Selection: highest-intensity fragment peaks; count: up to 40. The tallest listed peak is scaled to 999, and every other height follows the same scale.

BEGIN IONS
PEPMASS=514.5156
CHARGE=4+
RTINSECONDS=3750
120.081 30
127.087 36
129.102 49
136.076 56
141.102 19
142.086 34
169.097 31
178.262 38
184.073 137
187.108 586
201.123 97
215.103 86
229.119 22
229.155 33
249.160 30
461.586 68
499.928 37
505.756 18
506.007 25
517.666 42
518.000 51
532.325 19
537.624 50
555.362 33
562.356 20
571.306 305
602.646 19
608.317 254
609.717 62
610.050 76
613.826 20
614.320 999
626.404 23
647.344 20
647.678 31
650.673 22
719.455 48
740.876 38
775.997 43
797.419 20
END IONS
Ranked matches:
1) DVETIDRFNNYRLFPR 98%
Mods: none | Elemental formula: C92H139N27O27 | Mass error: -0.0 ppm | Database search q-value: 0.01 | Protein match: ERO1-like protein alpha (ERO1A, Q96HE7) | Order not shown by the fragments: F8-R12, L13-R16
Identified fragments:
* 532.325 = y4
* 613.826 = y9++
* 461.586 = y10+++
* 499.928 = y11+++
* 537.624 = y12+++
* 571.306 = y13+++
* 614.320 = y14+++
* 647.344 = y15+++
* 215.103 = b2
* 740.876 = y11-NH3++
* 797.419 = y12-NH3++
* 187.108 = a2
* 201.123 = internal-VE-CO
* 229.119 = internal-VE
* 120.081 = immonium F
* 136.076 = immonium Y
* 647.678 = y15+++ M+1

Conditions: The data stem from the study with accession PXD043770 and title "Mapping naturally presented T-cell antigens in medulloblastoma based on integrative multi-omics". Species sampled: Homo sapiens. Sample conditions: material: brain tumor tissue; clinical group: medulloblastoma; extract: HLA class II immunoprecipitation (Tü39 and L243). No protease step here; the peptides were measured undigested. The peptide ions were fragmented by HCD; the mass spectrometer was Orbitrap Fusion Lumos.